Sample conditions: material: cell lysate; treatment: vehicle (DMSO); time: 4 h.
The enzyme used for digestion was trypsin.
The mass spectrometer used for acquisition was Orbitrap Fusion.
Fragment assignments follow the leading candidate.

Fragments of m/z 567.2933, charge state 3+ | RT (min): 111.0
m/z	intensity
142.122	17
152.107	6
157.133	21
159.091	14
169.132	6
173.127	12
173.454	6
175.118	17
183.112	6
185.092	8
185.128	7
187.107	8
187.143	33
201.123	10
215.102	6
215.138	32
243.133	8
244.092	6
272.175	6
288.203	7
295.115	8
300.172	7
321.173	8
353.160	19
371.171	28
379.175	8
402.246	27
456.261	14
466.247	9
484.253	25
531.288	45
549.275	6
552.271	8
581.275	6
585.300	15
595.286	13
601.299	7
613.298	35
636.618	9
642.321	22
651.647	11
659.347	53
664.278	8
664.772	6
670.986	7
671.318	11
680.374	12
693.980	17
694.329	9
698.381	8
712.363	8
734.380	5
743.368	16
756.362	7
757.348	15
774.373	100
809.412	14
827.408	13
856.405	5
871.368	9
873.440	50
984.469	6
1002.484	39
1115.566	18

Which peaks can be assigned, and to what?
175.118 y(1) +R, 288.203 y(2) +L, 402.246 y(3) +N, 531.288 y(4) +E, 659.347 y(5) +Q, 774.373 y(6) +D, 873.440 y(7) +V, 1002.484 y(8) +E, 1115.566 y(9) +L, 743.368 y(12)^2 +PSW, 215.138 b(2) +LT, 585.300 b(5) +PSW, 698.381 b(6) +L, 642.321 y(5)-17, 321.173 y(5)-18^2, 756.362 y(6)-18, 757.348 y(6)-17, 379.175 y(6)-17^2, 856.405 y(7)-17, 984.469 y(8)-18, 680.374 b(6)-18, 809.412 b(7)-18, 187.143 a(2), 185.092 PS internal, 187.107 VD-28 internal, 215.102 VD internal, 243.133 LE internal, 244.092 DQ internal, 272.175 WL-28 internal, 300.172 WL internal, 353.160 PSW-18 internal, 371.171 PSW internal, 484.253 PSWL internal, 613.298 PSWLE internal, 712.363 PSWLEV internal, 159.091 immonium W

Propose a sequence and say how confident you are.
LTPSWLEVDQENLR, very high, 99%

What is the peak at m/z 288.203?
m/z 288.203 is labelled y(2), which refers to the last 2 residues (LR), charge 1+.

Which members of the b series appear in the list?
b2, b5 and b6.

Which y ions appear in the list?
y1, y2, y3, y4, y5, y6, y7, y8, y9 and y12.

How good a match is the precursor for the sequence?
The computed m/z is 567.2932; the error is therefore +0.2 ppm.